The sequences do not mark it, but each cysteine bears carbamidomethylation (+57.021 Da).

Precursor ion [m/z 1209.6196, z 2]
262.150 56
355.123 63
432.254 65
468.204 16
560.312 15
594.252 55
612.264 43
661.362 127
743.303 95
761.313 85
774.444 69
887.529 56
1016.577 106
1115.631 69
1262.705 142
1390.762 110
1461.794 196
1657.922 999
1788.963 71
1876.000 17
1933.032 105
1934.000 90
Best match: EGADLGSMPVAQFVELLTQAVSR, high
Calculated mass: 2417.2261 Da
Precursor mass error: -0.6 ppm
Explained intensity: 95%
Cleavages seen: 15 of 22
Source protein: Threonine--tRNA ligase (thrS, Q88K27)
Protein's organism: Pseudomonas putida
Peak identities: y15 (1657.922), y13 (1461.794), y11 (1262.705), y6 (661.362), y12 (1390.762), y9 (1016.577), y18 (1933.032), b8-H2O (743.303), b8 (761.313), y16 (1788.963), y7 (774.444), y10 (1115.631), y4 (432.254), b4-H2O (355.123), y8 (887.529), y2 (262.150), b7-H2O (612.264), y17 (1876.000), b5-H2O (468.204), y5 (560.312)

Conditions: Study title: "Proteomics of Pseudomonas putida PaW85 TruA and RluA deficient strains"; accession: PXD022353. The sample analysed here came from Pseudomonas putida KT2440. Conditions of this sample: strain: PaW85 (KT2440 isogenic); material: whole cells; genotype: wild type; medium: M9 glucose + casamino acids; time: mid-log phase. Proteolysis: trypsin. Recorded on LTQ Orbitrap XL.